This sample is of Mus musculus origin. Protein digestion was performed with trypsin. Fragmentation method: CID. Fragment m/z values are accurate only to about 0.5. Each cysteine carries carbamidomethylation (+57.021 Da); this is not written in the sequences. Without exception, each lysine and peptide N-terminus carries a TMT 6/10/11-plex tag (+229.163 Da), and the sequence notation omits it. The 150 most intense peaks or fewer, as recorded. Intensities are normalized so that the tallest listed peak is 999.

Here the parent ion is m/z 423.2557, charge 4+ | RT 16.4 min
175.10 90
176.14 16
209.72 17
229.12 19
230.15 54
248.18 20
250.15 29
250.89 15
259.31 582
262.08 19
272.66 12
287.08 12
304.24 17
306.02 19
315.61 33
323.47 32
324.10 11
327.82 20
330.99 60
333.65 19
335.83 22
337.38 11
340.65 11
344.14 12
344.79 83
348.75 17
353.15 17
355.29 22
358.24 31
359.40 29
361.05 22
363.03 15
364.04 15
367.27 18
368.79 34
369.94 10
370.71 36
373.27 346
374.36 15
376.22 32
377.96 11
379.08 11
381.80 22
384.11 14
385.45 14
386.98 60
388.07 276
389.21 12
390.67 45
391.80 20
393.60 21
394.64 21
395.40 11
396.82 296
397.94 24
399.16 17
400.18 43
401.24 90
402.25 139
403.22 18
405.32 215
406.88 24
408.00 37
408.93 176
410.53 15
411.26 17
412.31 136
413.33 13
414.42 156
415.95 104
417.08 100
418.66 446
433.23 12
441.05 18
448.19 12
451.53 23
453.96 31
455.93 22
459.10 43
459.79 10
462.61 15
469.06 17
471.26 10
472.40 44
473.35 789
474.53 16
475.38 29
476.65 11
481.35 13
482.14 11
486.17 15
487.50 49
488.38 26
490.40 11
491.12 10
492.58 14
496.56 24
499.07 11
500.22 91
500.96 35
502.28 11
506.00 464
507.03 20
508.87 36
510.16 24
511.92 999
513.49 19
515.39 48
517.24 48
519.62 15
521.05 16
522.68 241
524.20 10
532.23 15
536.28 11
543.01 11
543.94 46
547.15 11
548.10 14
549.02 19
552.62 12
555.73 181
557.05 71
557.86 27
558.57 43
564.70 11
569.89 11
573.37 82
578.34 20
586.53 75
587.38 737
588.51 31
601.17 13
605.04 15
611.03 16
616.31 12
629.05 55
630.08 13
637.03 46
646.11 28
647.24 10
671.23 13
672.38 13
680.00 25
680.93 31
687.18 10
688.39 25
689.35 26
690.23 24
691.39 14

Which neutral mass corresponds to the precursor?
Neutral mass: 1688.994 Da; formula: (m/z − 1.00728) × 4.

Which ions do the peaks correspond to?
* 175.10 = y1
* 517.24 = y4
* 259.31 = y4^2
* 373.27 = y6^2
* 688.39 = b2
* 344.79 = b2^2
* 408.93 = b3^2
* 473.35 = b4^2
* 522.68 = b5^2
* 587.38 = b6^2
* 506.00 = b9^3
* 401.24 = y3-17
* 500.22 = y4-17 or b9-18^3

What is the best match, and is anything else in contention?
TKQEVEVSRR
Confidence in the match: 0.99

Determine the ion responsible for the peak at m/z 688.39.
Peak m/z 688.39 -> b2: the first 2 residues (TK), charge 1+.

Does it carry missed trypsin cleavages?
2 found, after K2 and R9.